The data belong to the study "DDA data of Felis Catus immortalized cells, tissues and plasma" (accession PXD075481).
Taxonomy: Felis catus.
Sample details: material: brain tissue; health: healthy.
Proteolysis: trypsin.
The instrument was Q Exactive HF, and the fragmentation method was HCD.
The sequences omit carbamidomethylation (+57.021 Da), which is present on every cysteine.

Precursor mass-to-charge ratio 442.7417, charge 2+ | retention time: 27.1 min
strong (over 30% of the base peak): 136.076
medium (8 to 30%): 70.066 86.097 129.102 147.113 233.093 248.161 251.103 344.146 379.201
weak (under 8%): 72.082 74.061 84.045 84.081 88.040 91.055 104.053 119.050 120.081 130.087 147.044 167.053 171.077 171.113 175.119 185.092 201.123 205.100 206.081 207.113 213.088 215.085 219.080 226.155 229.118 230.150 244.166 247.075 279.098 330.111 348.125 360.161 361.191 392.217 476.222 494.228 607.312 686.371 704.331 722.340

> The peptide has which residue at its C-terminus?
Lysine, i.e. K.

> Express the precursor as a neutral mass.
Take the m/z, subtract 1.00728, multiply what remains by 2, and you get 883.469 Da.

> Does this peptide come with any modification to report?
Nope.

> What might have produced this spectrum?
TPDLDVPK (confident)

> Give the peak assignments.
{"immonium L/I": 86.097, "immonium P": 70.066, "DLD internal": 344.146, "y1": 147.113, "y1-H2O": 129.102, "immonium K-NH3": 84.081, "y2": 244.166, "y1-NH3": 130.087, "immonium V": 72.082, "a1": 74.061, "y7++": 392.217, "a2": 171.113, "immonium D": 88.040, "y2-H2O": 226.155, "y6": 686.371}
Probable co-eluting peptide: YDIDMTK, charge 2, m/z 443.21; its peaks: y2 248.161, b2 279.098, y3 379.201, y4 494.228, y5 607.312, y6 722.340